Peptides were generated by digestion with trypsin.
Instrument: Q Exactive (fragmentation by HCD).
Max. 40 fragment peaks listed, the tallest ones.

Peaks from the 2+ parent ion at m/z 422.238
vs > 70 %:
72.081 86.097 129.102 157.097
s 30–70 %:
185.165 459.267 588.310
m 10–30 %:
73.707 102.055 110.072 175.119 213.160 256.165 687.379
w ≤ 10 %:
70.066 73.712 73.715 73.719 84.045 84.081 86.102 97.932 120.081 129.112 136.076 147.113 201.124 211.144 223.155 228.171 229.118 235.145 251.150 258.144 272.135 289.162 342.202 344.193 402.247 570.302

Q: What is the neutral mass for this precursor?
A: Mass (neutral) 842.461 Da, computed as (m/z − 1.00728) × 2.

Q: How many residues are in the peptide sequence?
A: The peptide has 7 residues.

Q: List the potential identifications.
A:
1. [+43.0058]-LVEGLNR	0.85
2. other	0.15

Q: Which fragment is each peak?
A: y1 175.12, y2 289.16, y3 402.25, y4 459.27, y5 588.31, y6 687.38, y6 2+ 344.19, b1 157.10, b2 256.17, y2-NH3 272.14, y5-H2O 570.30, a1 129.10, a2 228.17, internal-VE-CO 201.12, internal-VE 229.12, immonium V 72.08, immonium E-H2O 84.05, immonium L/I 86.10, immonium E 102.06, immonium R 129.11